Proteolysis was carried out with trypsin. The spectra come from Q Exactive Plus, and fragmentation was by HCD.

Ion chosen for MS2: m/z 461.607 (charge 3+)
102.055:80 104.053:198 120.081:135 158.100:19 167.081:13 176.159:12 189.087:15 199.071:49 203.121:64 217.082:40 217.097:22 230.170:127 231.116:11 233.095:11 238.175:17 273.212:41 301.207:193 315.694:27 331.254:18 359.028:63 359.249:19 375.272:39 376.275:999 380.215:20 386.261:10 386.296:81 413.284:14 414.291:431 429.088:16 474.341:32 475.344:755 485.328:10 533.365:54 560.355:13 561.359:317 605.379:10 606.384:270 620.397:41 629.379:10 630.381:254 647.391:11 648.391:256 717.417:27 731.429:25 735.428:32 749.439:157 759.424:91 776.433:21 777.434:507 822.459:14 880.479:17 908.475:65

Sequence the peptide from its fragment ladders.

Given a precursor m/z of 461.607 and a charge of 3+, the neutral mass equals 1381.799 Da.

y-ion ladder, read starting at the C-terminus, from H2O plus a proton (19.018):
y1 376.275: +357.257 = K(+229.16)
y2 475.344: +99.069 = V
y3 606.384: +131.040 = M
y4 735.428: +129.044 = E
y5 822.459: +87.031 = S
From the final y ion to the whole peptide (MH+): 560.35 = a gap of unknown composition

b ladder as read from the N-terminus, with a proton (1.007) as the base:
b1 301.207: +300.200 = A with the terminal +229.16
b2 414.291: +113.084 = L/I
b3 561.359: +147.068 = F
b4 648.391: +87.032 = S
b5 777.434: +129.043 = E
b6 908.475: +131.041 = M
From the final b ion to the whole peptide (MH+ minus water): 456.32 = possibly K(+229.16) + V

The match is (tmt)-AIFSEMVK(tmt) (calculated mass 1381.805 Da). The steps do not tell L from I, so the letters chosen there are not shown by the ladders.

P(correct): 0.99
Fragment assignments: 376.275 = y(1) | 475.344 = y(2) | 777.434 = b(5) | 414.291 = b(2) | 561.359 = b(3) | 606.384 = y(3) | 648.391 = b(4) | 630.381 = b(4)-H2O | 104.053 = Imm-M | 301.207 = b(1) | 749.439 = a(5) | 120.081 = Imm-F | 230.170 = intact tag | 759.424 = b(5)-H2O | 386.296 = a(2) | 102.055 = Imm-E | 908.475 = b(6) | 203.121 = int(MV-CO) | 533.365 = a(3) | 199.071 = int(SE-H2O) | 273.212 = a(1) | 620.397 = a(4) | 217.082 = int(SE) | 735.428 = y(4) | 717.417 = y(4)-H2O | 359.249 = y(1)-NH3 | 238.175 = y(2) 2+ | 880.479 = a(6) | 189.087 = int(SE-CO) | 822.459 = y(5) | 231.116 = int(MV)